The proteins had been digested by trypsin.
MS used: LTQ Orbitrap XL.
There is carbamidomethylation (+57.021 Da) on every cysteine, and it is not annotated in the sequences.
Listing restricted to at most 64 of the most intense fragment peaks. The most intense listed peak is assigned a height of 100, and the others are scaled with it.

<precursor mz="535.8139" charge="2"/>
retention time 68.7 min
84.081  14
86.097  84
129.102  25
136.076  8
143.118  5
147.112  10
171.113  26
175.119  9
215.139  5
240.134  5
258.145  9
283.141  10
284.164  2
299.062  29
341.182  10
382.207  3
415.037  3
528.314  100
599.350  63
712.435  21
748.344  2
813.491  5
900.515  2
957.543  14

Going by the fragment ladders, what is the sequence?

Converting the precursor at m/z 535.8139 (2+) to neutral mass gives 1069.613 Da.

y ladder, read from the C-terminal end, beginning with water plus a proton (19.018):
y1 147.112: +128.094 = K
y? 528.314: +381.202 = a stretch that the mass alone does not identify
y? 599.350: +71.036 = A
y? 712.435: +113.085 = L/I
y? 900.515: +188.080 = a gap consistent with G + M, or S + T
y? 957.543: +57.028 = G
Subtract the last y ion from the whole peptide (MH+): 113.08 = L/I

Beginning at a proton (1.007), read the b ions from the N-terminus:
b2 171.113: +170.106 = a gap consistent with A + V, or G + L/I
b3 258.145: +87.032 = S

The complement of y 712.435 lies 101.05 from b 258.145: T

Reading, N- to C-terminus: LGSTLA<381.202>K (unresolved stretches are given as masses). Mass does not tell L from I, so L stands for either.

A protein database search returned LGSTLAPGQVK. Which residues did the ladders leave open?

PGQV accounts for the 381.202 gap (calc. 381.201).
Total: 1069.613 Da calculated, 1069.613 Da from the precursor.

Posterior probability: 0.99
Peaks accounted for: imm. K-NH3 = 84.081; imm. L/I = 86.097; y1-H2O = 129.102; a2 = 143.118; y1 = 147.112; b2 = 171.113; internal TL = 215.139; b3-H2O = 240.134; b3 = 258.145; internal PGQ = 283.141; b4-H2O = 341.182; internal PGQV = 382.207; y5 = 528.314; y6 = 599.350; y7 = 712.435; y9 = 900.515; y10 = 957.543